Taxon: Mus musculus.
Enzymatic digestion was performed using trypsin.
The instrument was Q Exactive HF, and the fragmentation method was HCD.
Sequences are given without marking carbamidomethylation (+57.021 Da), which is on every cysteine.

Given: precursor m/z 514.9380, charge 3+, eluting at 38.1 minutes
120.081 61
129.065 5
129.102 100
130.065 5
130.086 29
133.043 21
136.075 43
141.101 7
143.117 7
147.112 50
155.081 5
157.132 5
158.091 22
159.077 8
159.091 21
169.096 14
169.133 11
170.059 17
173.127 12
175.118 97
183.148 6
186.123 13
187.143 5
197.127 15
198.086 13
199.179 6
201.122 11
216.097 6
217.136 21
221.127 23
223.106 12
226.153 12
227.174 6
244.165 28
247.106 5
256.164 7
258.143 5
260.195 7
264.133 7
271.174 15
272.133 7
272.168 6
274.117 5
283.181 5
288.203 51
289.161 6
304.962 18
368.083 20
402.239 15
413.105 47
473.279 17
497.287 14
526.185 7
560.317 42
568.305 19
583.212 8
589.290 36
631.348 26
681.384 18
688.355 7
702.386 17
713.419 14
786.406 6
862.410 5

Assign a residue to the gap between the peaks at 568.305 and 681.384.
Gap 113.079: leucine or isoleucine (L/I), residue mass 113.084.

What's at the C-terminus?
R, that is, arginine.

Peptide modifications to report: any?
Nope.

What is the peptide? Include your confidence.
- KPVNELCAASALNR [99%]

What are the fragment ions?
| m/z | ion |
|---|---|
| 175.118 | y1 |
| 560.317 | y5 |
| 631.348 | y6 |
| 158.091 | y1-NH3 |
| 133.043 | immonium C(cam) |
| 568.305 | b5 |
| 681.384 | b6 |
| 702.386 | y7 |
| 473.279 | y4 |
| 402.239 | y3 |
| 226.153 | b2 |
| 272.133 | y2-NH3 |
| 289.161 | y2 |
| 862.410 | y8 |

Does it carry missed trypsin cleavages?
No missed cleavages.

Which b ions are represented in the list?
b2, b5 and b6.

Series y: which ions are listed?
y1, y2, y3, y4, y5, y6, y7 and y8.